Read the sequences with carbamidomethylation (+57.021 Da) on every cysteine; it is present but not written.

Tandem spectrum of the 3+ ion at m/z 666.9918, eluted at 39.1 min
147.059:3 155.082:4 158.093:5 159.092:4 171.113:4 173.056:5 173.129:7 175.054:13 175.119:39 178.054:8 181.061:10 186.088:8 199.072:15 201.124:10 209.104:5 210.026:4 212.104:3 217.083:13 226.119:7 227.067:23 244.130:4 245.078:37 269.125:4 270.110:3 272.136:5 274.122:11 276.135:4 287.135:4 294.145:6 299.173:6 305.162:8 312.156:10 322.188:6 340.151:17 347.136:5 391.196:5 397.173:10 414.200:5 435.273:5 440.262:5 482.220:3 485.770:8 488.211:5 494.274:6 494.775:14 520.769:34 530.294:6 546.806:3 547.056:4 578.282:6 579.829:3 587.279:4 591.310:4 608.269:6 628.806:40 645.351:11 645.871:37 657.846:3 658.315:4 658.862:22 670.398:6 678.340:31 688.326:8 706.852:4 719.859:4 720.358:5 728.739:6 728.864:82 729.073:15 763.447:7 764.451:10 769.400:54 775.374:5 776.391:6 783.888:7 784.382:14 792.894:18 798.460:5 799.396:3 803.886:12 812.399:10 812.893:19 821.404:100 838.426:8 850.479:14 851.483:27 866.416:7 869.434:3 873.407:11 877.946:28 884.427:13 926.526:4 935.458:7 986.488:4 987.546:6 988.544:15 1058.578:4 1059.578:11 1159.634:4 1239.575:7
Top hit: EDLGQTVTDRN[+0.9840]GNYIFR
How sure: very strong, 99%
Mods: deamidation on N11
Molecular formula: C85H131N25O31
Calculated monoisotopic mass: 1997.9443 Da
Share of listed intensity explained: 61%
Backbone bonds with an ion: 14 of 16
Protein's organism: Candidatus Nitrospira
Identified fragments:
* 158.09 = y1-NH3
* 171.11 = internal-LG
* 173.06 = internal-N[+0.9840]G
* 173.13 = internal-TV-CO
* 175.12 = y1
* 186.09 = internal-GQ
* 201.12 = internal-TV
* 217.08 = a2
* 227.07 = b2-H2O
* 245.08 = b2
* 269.13 = internal-GQT-H2O
* 272.14 = internal-DR
* 287.14 = internal-GQT
* 299.17 = internal-LGQ
* 305.16 = y2-NH3
* 322.19 = y2
* 340.15 = b3-H2O
* 391.20 = internal-NYI
* 397.17 = b4-H2O
* 414.20 = internal-DLGQ
* 435.27 = y3
* 488.21 = internal-TDRN[+0.9840]
* 520.77 = y8^2
* 578.28 = y9^2
* 628.81 = y10^2
* 678.34 = y11^2
* 719.86 = y12-H2O^2
* 720.36 = y12-NH3^2
* 728.86 = y12^2
* 769.40 = y6
* 783.89 = y13-H2O^2
* 784.38 = y13-NH3^2
* 792.89 = y13^2
* 812.40 = y14-H2O^2
* 812.89 = y14-NH3^2
* 821.40 = y14^2
* 869.43 = y15-NH3^2
* 877.95 = y15^2
* 884.43 = y7
* 935.46 = y16^2
* 1239.58 = y10-NH3

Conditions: The sample is from Candidatus Nitrospira inopinata. Proteolysis was carried out with trypsin. Acquired on Q Exactive HF with HCD.